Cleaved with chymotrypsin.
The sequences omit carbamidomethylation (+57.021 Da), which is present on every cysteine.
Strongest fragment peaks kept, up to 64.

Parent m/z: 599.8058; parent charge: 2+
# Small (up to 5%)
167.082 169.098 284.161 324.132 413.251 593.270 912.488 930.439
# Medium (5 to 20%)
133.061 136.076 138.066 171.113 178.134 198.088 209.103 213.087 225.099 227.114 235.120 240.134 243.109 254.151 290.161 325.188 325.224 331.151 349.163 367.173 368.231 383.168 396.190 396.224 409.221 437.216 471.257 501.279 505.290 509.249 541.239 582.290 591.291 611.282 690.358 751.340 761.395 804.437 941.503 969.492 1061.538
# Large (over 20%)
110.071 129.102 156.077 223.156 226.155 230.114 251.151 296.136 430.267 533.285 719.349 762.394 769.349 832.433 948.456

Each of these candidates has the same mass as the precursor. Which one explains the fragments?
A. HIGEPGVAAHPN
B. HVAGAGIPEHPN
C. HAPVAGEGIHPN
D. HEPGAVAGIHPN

Which one? A, HIGEPGVAAHPN.

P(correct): 90%
Annotated peaks:
110.07 H immonium
133.06 y1
171.11 IG internal
209.10 AH internal
213.09 y2-NH3
223.16 a2
230.11 y2
235.12 HP internal
251.15 b2
254.15 PGV internal
290.16 b3-H2O
325.19 PGVA internal
349.16 y3-H2O
367.17 y3
396.22 PGVAA internal
409.22 a4
437.22 b4
509.25 y5
533.29 PGVAAH internal
591.29 b6
690.36 b7
761.40 b8
762.39 y8
804.44 a9
832.43 b9
930.44 y10-H2O
941.50 a10
948.46 y10
969.49 b10
1061.54 y11